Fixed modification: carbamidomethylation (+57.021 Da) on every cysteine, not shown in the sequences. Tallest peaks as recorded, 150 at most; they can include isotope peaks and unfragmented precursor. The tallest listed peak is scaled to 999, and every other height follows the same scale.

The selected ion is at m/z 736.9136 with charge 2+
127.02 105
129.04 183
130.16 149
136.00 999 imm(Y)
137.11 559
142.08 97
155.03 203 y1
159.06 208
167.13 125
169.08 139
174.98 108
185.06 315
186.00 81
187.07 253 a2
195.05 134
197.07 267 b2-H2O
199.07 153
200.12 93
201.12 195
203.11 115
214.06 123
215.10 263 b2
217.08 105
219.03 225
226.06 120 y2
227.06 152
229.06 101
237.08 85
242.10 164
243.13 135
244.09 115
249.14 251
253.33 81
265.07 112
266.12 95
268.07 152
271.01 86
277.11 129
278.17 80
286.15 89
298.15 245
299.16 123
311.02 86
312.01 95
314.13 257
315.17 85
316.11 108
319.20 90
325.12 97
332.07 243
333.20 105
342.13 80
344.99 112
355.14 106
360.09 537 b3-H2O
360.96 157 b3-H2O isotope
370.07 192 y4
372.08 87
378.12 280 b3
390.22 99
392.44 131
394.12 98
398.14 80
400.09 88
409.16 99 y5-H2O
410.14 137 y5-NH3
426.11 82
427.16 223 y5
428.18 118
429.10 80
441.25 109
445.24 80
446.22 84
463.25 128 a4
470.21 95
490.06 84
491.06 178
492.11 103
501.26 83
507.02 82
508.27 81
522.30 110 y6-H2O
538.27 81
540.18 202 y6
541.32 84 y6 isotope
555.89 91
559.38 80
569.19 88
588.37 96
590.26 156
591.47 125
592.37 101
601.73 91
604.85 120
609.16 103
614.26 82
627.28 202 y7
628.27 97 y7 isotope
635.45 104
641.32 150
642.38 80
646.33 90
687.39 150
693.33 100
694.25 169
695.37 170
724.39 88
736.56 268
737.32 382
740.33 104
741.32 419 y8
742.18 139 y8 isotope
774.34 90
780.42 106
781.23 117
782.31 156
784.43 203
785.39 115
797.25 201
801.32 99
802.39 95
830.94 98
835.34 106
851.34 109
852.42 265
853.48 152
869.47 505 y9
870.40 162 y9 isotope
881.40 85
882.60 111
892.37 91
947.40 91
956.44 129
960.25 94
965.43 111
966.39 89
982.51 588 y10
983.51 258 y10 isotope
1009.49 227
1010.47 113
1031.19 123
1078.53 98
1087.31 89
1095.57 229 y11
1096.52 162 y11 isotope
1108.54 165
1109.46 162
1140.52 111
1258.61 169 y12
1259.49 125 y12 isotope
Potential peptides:
#1 LTYLLQNSLGGSAK(+8) | very strong
Calculated monoisotopic mass: 1471.8126 Da
Precursor mass error: +0.0 ppm
Explained intensity: 32%
Bonds covered: 11 of 13
Species: Homo sapiens
Precursor neutral mass: 1471.813 Da
Residues the ladder does not order: L1-T2, G11-S12

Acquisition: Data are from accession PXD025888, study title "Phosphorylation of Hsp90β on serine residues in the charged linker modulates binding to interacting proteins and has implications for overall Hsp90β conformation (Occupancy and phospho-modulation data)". This sample is of Homo sapiens origin. MS instrument: Orbitrap Fusion. Fragment tolerance: 0.5 m/z.